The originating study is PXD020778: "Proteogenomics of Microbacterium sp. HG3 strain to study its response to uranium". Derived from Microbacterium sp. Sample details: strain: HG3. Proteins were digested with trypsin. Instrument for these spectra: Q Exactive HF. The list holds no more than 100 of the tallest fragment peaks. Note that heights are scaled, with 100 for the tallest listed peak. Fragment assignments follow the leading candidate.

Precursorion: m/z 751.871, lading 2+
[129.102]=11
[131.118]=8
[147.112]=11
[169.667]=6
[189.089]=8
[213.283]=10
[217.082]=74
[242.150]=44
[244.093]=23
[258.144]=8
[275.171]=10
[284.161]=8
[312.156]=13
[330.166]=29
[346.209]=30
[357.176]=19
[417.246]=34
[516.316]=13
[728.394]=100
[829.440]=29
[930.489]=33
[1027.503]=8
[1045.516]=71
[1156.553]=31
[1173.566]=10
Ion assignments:
129.102,y_1-18
147.112,y_1
189.089,a_2
217.082,b_2
242.150,int. IQ
244.093,int. QD
258.144,y_2-17
275.171,y_2
312.156,b_3-18
330.166,b_3
346.209,y_3
357.176,int. DIQ
417.246,y_4
516.316,y_5
728.394,y_7
829.440,y_8
930.489,y_9
1027.503,y_10-18
1045.516,y_10
1156.553,y_11-17
1173.566,y_11
Sequences that fit:
  TDIQDTTPDVAAQK - 0.99
Formula: C62H103N17O26 | Calculated mass: 1501.7260 Da | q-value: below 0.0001 | Observed mass: 1501.727 Da